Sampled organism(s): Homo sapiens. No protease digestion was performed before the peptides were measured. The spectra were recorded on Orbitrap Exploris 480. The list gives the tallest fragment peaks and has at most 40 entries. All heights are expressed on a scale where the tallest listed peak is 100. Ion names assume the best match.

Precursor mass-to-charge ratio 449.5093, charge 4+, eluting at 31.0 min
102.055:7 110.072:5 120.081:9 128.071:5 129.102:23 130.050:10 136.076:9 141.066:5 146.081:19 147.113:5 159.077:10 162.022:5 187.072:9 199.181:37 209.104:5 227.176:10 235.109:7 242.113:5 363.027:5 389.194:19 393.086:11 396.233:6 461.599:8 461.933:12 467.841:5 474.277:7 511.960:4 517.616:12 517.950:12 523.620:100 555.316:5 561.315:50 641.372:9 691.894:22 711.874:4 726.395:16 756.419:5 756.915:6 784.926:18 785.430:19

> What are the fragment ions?
* 102.055 = imm. E
* 129.102 = y1-H2O
* 136.076 = imm. Y
* 141.066 = TG-H2O internal
* 147.113 = y1
* 159.077 = TG internal
* 187.072 = GE internal
* 199.181 = a2
* 227.176 = b2
* 461.599 = y11 3+
* 461.933 = y11 3+ M+1
* 523.620 = y13 3+
* 561.315 = y14 3+
* 641.372 = y10 2+
* 691.894 = y11 2+
* 726.395 = y5
* 756.419 = y12 2+
* 756.915 = y12 2+ M+1
* 784.926 = y13 2+
* 785.430 = y13 2+ M+1

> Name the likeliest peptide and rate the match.
LLGETGKEKLPRYYK (prob. 0.99)

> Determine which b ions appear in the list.
b2.

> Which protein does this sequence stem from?
Small ribosomal subunit protein uS17 (RPS11, P62280), residues 24 to 38.